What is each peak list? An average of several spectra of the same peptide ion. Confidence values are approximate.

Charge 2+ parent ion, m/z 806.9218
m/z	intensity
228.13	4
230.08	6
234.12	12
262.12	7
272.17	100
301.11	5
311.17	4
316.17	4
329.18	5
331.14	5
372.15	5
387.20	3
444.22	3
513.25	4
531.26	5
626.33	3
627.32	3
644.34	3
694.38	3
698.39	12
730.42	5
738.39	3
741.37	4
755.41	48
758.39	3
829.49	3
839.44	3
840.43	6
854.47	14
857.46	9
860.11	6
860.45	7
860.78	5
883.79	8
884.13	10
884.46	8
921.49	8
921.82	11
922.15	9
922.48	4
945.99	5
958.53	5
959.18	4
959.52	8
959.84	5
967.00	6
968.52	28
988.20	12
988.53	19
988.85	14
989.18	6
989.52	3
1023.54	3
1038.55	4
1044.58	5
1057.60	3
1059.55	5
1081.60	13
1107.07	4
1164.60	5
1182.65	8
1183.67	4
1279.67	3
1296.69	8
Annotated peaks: 272.17 = y2, 755.41 = y7, 968.52 = y9, 854.47 = y8, 1081.60 = y10, 698.39 = y6, 1182.65 = y11, 840.43 = b8-18, 329.18 = TLN internal, 228.13 = LN internal, 1183.67 = y11 isotope, 311.17 = TLN-18 internal, 741.37 = b7-18, 316.17 = b3, 738.39 = y7-17, 627.32 = b6-18, 387.20 = y3, 1279.67 = y12-18
Peptide call: AMLN[Deamidated]TLNVGPTLDPR, 85% or AMLNTLN[Deamidated]VGPTLDPR, 10%
PTMs: deamidation on N4
Molecular formula: C69H117N19O23S
Bonds covered: 9 of 14
Protein's organism: Escherichia coli
Order taken from the database: A1-L3, P10-L12, P14-R15

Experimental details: Biological source: Escherichia coli. Fragmented using HCD.